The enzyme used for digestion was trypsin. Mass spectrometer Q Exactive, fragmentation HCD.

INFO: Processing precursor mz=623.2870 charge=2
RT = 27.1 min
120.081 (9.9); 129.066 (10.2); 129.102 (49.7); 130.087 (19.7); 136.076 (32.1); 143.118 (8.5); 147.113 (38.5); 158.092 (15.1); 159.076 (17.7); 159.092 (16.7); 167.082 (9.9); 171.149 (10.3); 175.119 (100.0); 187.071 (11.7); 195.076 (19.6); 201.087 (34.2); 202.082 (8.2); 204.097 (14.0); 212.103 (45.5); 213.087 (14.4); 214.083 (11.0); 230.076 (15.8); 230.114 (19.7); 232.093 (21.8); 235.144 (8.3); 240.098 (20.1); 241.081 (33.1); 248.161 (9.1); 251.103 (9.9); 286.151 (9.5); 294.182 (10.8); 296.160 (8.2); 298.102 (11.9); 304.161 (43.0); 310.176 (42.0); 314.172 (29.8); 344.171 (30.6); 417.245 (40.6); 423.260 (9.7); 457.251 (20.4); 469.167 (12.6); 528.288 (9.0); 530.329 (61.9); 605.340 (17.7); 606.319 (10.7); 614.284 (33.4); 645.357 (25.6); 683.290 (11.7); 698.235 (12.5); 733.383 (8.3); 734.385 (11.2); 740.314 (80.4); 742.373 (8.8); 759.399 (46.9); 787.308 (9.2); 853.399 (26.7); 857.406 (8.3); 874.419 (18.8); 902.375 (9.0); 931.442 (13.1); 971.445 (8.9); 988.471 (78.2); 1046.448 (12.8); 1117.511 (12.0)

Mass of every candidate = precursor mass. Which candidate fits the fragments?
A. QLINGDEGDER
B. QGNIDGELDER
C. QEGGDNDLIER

Answer: C

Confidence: almost certain, 99%
Annotated peaks: y1 (175.119), y2 (304.161), y3 (417.245), y4 (530.329), y5 (645.357), y6 (759.399), y7 (874.419), y8 (931.442), y9 (988.471), y10 (1117.511), y1-NH3 (158.092), y2-H2O (286.151), y6-NH3 (742.373), y7-NH3 (857.406), y9-NH3 (971.445), b2-H2O (240.098), b2-NH3 (241.081), b3-NH3 (298.102), b5-H2O (469.167), b7-H2O (698.235), a2 (230.114), prec-H2O 2+ (614.284), int(EG-CO) (159.076), int(EG) (187.071), int(DN-CO) (202.082), int(DN) (230.076)